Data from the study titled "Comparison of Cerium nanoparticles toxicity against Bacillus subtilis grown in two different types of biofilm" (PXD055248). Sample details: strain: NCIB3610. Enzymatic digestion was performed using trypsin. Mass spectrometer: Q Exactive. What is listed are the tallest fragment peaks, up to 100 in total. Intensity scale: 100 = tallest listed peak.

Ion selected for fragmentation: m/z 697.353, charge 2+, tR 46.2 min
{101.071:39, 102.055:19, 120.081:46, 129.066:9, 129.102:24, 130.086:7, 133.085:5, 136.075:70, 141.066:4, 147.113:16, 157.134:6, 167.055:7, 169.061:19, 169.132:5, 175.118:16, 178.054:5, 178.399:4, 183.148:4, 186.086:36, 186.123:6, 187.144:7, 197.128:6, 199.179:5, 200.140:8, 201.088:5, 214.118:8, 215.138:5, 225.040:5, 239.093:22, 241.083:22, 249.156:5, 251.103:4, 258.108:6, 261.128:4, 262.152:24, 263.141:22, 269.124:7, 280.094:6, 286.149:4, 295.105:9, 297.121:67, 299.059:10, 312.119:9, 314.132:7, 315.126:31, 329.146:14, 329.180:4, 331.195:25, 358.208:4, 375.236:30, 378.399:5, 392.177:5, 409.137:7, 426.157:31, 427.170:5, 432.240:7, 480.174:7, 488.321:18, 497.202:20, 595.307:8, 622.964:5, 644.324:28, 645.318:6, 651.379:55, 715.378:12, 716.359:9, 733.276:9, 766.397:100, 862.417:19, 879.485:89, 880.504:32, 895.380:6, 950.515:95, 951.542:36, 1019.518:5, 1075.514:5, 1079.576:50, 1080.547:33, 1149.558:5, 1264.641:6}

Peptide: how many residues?
It contains 12 residues.

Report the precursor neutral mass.
It is 1392.691 Da, since (m/z − 1.00728) × 2 gives that value.

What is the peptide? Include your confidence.
EGQEALDYLLSR (confident)

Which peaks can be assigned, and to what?
y1+ 175.118
y2+ 262.152
y3+ 375.236
y4+ 488.321
y5+ 651.379
y6+ 766.397
y7+ 879.485
y8+ 950.515
y9+ 1079.576
y11+ 1264.641
b3+ 315.126
y3-NH3+ 358.208
y10-H2O++ 595.307
b2-H2O+ 169.061
b3-H2O+ 297.121
b4-H2O+ 426.157
b5-H2O+ 497.202
a1+ 102.055
int GQ 186.086
int QE 258.108
int QEA 329.146
int LDY 392.177
imm(Q) 101.071
imm(Y) 136.075

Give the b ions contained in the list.
b3.

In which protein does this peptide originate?
DNA primase (dnaG, P05096), residues 137 to 148.

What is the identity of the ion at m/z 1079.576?
Identity of m/z 1079.576: y9+ - the last 9 residues (EALDYLLSR), charge 1+.